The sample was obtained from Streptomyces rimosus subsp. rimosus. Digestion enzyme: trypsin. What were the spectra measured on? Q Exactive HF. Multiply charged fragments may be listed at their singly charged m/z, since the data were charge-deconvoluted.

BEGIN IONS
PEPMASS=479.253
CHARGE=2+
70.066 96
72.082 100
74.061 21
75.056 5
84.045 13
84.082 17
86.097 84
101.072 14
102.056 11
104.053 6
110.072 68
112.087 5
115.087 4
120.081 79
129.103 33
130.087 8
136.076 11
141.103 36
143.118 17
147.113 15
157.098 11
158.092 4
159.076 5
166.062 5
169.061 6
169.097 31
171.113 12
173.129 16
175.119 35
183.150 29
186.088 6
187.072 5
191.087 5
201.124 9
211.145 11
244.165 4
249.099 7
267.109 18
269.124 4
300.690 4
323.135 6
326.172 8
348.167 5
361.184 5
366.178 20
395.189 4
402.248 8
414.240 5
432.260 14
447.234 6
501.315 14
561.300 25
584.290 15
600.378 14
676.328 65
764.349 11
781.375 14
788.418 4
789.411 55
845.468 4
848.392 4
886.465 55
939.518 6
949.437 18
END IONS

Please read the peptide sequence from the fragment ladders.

Precursor: m/z 479.253; charge: 2+; neutral mass: 956.491 Da.

Reading the y ions from the C-terminus, with water plus a proton (19.018) as the start:
y1 175.119: +156.101 = R
y 432.260: +257.141 = a gap that may be E + K, or R + T (this step gives no order)
y 561.300: +129.040 = E
y 676.328: +115.028 = D
y 789.411: +113.083 = L/I
y 886.465: +97.054 = P
Subtract the last y ion from the whole peptide (MH+): 71.03 = A

Result: APLDE<gap 257.141>R, incomplete where a mass is shown. L is written for L/I.

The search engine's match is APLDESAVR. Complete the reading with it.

The gap of 257.141 is SAV, calculated 257.138.
Calculated mass 956.493 Da; observed 956.491 Da.

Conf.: almost certain, 99%
Explained peaks:
imm V 72.082
imm P 70.066
imm L/I 86.097
y6 676.328
y8 886.465
y7 789.411
a2 141.103
y1 175.119
b2 169.097
internal PL-CO 183.150
y5 561.300
internal AV-CO 143.118
y4 432.260
imm E-H2O 84.045
internal AV 171.113
internal PL 211.145
imm E 102.056
internal PLD 326.172
imm R-NH3 112.087
internal SA 159.076
y1-NH3 158.092